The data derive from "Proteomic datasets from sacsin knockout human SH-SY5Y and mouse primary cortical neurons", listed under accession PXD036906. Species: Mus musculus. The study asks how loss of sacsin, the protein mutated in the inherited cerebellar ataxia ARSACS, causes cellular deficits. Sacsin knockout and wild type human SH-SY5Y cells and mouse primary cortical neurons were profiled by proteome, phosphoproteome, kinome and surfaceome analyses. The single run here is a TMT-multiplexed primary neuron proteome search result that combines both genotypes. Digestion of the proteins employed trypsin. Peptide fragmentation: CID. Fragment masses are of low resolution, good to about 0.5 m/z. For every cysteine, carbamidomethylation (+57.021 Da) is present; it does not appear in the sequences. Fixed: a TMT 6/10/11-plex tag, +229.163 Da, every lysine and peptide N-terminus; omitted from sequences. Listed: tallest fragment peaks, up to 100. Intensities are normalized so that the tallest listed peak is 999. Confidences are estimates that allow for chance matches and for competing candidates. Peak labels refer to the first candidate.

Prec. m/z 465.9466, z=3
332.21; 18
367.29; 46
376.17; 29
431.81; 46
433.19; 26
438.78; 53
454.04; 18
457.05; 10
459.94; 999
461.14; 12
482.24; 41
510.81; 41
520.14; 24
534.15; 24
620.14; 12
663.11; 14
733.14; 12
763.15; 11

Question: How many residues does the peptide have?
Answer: 8 residues in total.

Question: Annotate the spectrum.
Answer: 376.17 -> y1 | 534.15 -> y3 | 367.29 -> b4++ | 431.81 -> b5++ | 510.81 -> b7++

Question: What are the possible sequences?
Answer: LNYIEGTK, confident, 99%